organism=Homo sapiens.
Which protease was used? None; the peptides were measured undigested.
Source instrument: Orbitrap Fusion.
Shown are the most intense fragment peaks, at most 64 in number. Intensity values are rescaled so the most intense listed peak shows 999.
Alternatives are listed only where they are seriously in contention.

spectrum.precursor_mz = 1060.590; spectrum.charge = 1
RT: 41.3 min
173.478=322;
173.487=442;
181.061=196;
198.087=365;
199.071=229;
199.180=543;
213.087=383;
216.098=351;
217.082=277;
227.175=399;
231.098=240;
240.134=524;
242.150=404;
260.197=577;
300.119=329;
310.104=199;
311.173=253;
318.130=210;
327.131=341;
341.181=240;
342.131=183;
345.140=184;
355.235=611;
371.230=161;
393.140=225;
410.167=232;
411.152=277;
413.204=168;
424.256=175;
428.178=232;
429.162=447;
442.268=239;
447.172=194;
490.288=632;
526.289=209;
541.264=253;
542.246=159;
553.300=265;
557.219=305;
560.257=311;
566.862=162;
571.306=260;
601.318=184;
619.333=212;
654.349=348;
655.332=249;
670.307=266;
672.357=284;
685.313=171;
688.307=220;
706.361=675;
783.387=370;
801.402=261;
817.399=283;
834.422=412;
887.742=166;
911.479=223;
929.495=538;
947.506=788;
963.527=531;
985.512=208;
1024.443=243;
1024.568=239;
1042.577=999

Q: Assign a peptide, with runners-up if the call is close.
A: ILQSETEKL
Assignment confidence: firm, 99%

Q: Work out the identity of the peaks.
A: 198.087 = int(QS-H2O); 199.071 = int(SE-H2O); 199.180 = a2; 213.087 = int(ET-H2O); 216.098 = int(QS); 217.082 = int(SE); 227.175 = b2; 231.098 = int(ET); 242.150 = int(LQ); 260.197 = y2; 300.119 = int(SET-H2O); 318.130 = int(SET); 327.131 = int(QSE-H2O); 345.140 = int(QSE); 355.235 = b3; 371.230 = y3-H2O; 424.256 = b4-H2O; 442.268 = b4; 447.172 = int(SETE); 490.288 = y4; 553.300 = b5-H2O; 571.306 = b5; 601.318 = y5-H2O; 619.333 = y5; 654.349 = b6-H2O; 655.332 = b6-NH3; 672.357 = b6; 706.361 = y6; 783.387 = b7-H2O; 801.402 = b7; 817.399 = y7-NH3; 834.422 = y7; 911.479 = b8-H2O; 929.495 = b8; 947.506 = y8; 1042.577 = prec-H2O

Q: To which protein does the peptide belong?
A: Disks large-associated protein 5 (DLGAP5, Q15398), residues 436 to 444.

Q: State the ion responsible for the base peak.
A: Assignment for m/z 1042.577: prec-H2O, i.e. the whole peptide after loss of water.